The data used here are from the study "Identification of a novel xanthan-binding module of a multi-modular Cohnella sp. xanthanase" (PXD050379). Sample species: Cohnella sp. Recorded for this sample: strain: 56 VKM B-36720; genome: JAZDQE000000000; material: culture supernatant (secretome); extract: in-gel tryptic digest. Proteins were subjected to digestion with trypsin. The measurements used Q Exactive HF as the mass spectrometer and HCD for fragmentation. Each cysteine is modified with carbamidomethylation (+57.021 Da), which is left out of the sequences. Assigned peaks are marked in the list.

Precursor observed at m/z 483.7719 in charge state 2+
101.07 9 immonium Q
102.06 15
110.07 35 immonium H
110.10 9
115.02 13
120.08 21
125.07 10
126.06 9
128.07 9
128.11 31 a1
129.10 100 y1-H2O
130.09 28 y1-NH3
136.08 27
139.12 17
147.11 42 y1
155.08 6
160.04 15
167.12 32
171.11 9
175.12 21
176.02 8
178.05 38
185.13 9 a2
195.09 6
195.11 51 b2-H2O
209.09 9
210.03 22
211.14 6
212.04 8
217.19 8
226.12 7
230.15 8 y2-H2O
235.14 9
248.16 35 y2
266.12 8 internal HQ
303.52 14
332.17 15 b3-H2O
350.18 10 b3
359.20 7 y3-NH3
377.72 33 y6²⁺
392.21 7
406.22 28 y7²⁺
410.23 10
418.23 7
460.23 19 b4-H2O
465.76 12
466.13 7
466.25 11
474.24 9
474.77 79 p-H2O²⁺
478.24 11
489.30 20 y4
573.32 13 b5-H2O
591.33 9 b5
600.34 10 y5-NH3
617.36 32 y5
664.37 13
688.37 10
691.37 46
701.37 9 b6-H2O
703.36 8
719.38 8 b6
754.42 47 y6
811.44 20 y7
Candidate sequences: {"(+42.01)-LGHQLQTK": 0.80, "none of these": 0.20}